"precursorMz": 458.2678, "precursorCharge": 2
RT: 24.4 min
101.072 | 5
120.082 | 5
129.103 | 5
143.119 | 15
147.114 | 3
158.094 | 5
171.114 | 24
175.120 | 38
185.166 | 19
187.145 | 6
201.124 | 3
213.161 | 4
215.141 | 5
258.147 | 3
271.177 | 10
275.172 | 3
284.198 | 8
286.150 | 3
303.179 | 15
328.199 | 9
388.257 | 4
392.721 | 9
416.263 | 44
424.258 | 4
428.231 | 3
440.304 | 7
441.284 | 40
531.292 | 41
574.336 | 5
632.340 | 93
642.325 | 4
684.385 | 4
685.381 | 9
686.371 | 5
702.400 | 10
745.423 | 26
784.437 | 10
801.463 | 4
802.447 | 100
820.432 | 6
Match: LGLTDLGAR
Probability correct: 99%
Other contenders: nothing close
Modified residues: none | Elemental formula: C39H70N12O13 | Calculated mass: 914.5185 Da | Error: +2.7 ppm | Intensity explained: 72% | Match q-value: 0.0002
Labelled peaks: 175.12 is y1; 303.18 is y3; 416.26 is y4; 531.29 is y5; 632.34 is y6; 745.42 is y7; 802.45 is y8; 171.11 is b2; 284.20 is b3; 158.09 is y1-17; 286.15 is y3-17; 784.44 is y8-18; 392.72 is y8-18^2+; 143.12 is a2; 187.15 is internal-LT-28; 215.14 is internal-LT

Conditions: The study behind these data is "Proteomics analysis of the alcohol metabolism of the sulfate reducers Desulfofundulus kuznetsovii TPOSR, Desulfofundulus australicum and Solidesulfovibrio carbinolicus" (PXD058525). Sample conditions: material: cells; genotype: wild type; treatment: electron donor: ethanol; dose: 20 mM; medium: sulfate basal medium with cobalt and vitamin B12; time: mid-exponential phase. Digestion protease: trypsin. Instrument: Orbitrap Exploris 480; fragmentation: HCD.